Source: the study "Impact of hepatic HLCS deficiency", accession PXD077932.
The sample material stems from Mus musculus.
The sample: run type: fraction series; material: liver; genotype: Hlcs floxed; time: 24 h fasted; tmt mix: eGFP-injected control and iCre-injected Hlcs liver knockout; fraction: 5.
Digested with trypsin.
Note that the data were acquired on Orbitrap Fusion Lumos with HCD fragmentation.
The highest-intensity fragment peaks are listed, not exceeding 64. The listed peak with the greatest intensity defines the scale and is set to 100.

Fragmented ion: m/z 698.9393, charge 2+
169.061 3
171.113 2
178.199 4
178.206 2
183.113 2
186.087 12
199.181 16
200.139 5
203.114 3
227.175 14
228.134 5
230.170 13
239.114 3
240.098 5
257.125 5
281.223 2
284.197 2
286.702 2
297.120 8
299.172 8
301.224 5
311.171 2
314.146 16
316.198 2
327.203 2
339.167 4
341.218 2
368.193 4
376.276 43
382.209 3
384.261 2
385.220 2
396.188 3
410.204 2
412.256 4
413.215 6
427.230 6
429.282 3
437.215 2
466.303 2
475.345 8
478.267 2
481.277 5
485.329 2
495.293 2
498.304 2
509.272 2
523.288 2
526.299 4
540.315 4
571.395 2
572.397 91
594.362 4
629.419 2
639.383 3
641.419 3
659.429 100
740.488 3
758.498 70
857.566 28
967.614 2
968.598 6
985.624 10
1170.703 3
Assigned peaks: 376.28 (y1); 475.35 (y2); 572.40 (y3); 659.43 (y4); 758.50 (y5); 857.57 (y6); 429.28 (y6^2); 985.62 (y7); 1170.70 (y9); 227.18 (b2); 284.20 (b3); 412.26 (b4); 540.32 (b5); 639.38 (b6); 641.42 (y4-18); 740.49 (y5-18); 967.61 (y7-18); 968.60 (y7-17); 523.29 (b5-17); 199.18 (a2); 384.26 (a4); 171.11 (internal-LG); 186.09 (internal-GQ); 200.14 (internal-QV-28); 228.13 (internal-QV); 257.13 (internal-QQ); 299.17 (internal-LGQ); 314.15 (internal-GQQ); 327.20 (internal-QVV); 413.22 (internal-GQQV); 427.23 (internal-LGQQ); 230.17 (intact tag)
Interpretation: LLGQQVVSPVK[+229.1629]
P(correct): 99%
PTMs: a TMT 6/10/11-plex tag on K11; Theoretical neutral mass: 1395.8652 Da; Precursor mass error: -0.9 ppm; Share of listed intensity explained: 85%; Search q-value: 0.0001; From protein: Malonyl-CoA-acyl carrier protein transacylase, mitochondrial (Mcat, Q8R3F5); Location: 313-323; Neutral mass: 1395.864 Da; Order taken from the database: none